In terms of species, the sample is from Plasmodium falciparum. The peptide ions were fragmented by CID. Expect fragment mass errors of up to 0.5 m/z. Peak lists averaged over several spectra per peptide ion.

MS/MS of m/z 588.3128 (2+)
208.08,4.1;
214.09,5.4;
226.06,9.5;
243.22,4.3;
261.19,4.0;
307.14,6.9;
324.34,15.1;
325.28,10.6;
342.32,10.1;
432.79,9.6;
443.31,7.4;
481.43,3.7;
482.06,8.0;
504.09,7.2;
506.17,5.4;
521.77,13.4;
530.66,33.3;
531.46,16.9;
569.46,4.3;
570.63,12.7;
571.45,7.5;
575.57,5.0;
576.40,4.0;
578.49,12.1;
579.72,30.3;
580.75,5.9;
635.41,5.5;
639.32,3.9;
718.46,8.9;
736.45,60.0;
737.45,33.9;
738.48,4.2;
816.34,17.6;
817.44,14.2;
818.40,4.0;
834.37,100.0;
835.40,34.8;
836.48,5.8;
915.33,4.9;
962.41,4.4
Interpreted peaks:
- y2, 261.19
- y7, 834.37
- y8, 962.41
- y8²⁺, 482.06
- b2, 214.09
- b3, 342.32
- b6, 635.41
- b7, 816.34
- b8, 915.33
- y2-H2O, 243.22
- y4-H3PO4, 443.31
- y6-H3PO4, 639.32
- y7-H3PO4, 736.45
- y8-H3PO4²⁺, 432.79
- b3-H2O, 324.34
- b7-H3PO4, 718.46
- prec-H2O²⁺, 579.72
- y7 M+1, 835.40
Candidate peptides: {"VNKPPVT[+79.9663]VNK": "confident, 99%"}
Mods: phosphorylation on T7
Theoretical neutral mass: 1174.6111 Da